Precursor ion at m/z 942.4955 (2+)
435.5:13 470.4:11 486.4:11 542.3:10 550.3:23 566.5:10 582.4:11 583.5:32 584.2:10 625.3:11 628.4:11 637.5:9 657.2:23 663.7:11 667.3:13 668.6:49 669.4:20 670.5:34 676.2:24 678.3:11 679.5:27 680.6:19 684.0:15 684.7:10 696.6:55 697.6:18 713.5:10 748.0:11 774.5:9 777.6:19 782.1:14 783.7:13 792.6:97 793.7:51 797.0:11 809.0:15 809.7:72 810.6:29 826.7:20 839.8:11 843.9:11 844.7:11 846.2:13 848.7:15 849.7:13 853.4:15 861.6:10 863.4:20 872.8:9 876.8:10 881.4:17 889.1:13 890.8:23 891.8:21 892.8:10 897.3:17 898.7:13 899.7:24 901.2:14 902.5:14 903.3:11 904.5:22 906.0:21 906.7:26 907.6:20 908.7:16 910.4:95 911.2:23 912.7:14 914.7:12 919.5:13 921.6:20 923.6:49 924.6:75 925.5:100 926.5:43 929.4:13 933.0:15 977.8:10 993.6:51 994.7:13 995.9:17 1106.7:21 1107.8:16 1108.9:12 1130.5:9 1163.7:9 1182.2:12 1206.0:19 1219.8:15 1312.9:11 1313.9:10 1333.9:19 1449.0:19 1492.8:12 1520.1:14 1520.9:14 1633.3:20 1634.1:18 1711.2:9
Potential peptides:
#1 HLIATQLLSNLEDIM[Oxidation]R as its M+1 isotope, probability 0.80
#2 HLIATQLLSN[Deamidated]LEDIM[Oxidation]R, probability 0.05
Source protein: Adhesion G protein-coupled receptor E5 (ADGRE5, P48960)
Protein positions: 324-339
Observed mass: 1882.976 Da (M+1 peak)
Peak assignments for the first candidate: 550.3: y4; 679.5: y5; 792.6: y6; 906.7: y7; 993.6: y8; 1106.7: y9; 1219.8: y10; 1520.1: y13; 777.6: b7; 890.8: b8; 977.8: b9; 1333.9: b12; 774.5: y6-H2O; 435.5: b4 or y3; 1449.0: b13 or y12; 933.0: prec-H2O++; 793.7: y6 13C; 994.7: y8 13C; 1107.8: y9 13C; 1520.9: y13 13C

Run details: Sample from Homo sapiens. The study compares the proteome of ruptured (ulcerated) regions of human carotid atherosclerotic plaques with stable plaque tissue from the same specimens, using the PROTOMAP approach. Experimental condition: material: carotid atherosclerotic plaque tissue; clinical group: carotid atherosclerosis; method: SDS-PAGE in-gel tryptic digest, label-free LC-MS/MS; fraction: gel band 7. Enzyme: trypsin. Spectra were acquired by CID fragmentation. Fragment tolerance: 0.5 m/z.